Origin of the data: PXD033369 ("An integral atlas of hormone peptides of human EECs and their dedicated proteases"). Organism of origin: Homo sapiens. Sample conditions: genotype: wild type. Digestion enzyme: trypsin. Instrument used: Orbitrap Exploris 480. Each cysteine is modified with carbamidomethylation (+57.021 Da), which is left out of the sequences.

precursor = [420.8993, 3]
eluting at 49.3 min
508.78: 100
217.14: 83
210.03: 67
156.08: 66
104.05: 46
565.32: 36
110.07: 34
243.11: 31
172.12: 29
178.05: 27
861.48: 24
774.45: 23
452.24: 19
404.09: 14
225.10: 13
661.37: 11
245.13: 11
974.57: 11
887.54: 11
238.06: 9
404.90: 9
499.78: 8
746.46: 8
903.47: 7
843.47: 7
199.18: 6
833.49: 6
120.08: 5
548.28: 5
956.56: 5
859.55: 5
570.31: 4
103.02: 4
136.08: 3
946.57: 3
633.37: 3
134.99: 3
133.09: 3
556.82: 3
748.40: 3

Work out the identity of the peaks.
ion	m/z
immonium M	104.05
immonium H	110.07
immonium Y	136.08
y1	156.08
a2	217.14
y2-H2O	225.10
y2	243.11
b2	245.13
y7++	452.24
y8-H2O++	499.78
y8++	508.78
int(IYRD)	548.28
y9++	565.32
y7	903.47

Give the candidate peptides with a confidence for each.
{"MIIYRDLISH": 0.99}

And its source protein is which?
Translationally-controlled tumor protein (TPT1, P13693), residues 1 to 10.